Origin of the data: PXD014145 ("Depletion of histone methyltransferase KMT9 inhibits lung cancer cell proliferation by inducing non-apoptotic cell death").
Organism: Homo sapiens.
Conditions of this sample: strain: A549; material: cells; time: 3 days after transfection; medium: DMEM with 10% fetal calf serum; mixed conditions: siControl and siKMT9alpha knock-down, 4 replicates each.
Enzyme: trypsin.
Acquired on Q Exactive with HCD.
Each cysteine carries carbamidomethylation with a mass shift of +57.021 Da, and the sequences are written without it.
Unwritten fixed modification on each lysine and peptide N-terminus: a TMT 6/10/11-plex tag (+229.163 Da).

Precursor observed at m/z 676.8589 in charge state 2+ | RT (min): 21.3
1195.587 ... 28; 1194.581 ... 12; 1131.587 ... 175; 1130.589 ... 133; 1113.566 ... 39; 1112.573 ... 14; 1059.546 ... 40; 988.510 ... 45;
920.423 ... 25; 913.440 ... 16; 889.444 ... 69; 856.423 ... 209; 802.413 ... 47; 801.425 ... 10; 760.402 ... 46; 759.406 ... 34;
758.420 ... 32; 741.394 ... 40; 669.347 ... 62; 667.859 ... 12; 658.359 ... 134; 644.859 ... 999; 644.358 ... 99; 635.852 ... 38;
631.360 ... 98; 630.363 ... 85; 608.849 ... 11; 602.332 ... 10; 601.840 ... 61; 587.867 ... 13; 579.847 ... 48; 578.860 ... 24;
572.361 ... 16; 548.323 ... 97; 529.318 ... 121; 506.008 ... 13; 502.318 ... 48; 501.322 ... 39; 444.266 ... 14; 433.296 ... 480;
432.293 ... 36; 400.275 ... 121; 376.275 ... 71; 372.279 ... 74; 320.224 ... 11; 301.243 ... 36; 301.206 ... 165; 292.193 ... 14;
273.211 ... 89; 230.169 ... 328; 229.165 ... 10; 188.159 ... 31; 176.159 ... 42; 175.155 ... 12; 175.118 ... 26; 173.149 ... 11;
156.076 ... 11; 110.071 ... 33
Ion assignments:
m/z 376.275: y1
m/z 433.296: y2
m/z 548.323: y3
m/z 301.206: b1
m/z 400.275: b2
m/z 529.318: b3
m/z 658.359: b4
m/z 920.423: b6
m/z 631.360: y4-CH4SO
m/z 760.402: y5-CH4SO
m/z 889.444: y6-CH4SO
m/z 988.510: y7-CH4SO
m/z 741.394: b5-CH4SO
m/z 856.423: b6-CH4SO
m/z 913.440: b7-CH4SO
m/z 273.211: a1
m/z 372.279: a2
m/z 501.322: a3
m/z 630.363: a4
m/z 644.859: precursor-CH4SO++
m/z 667.859: precursor-H2O++
m/z 230.169: cleaved tag
ID: AVEEM[+15.9949]N[+0.9840]GK 99%
Mods: oxidation on M5 and deamidation on N6
Elemental formula: C51[13C]8H99N11[15N]2O20S
Monoisotopic mass: 1351.7059 Da
Bond coverage: 7 of 7
Taxon: Homo sapiens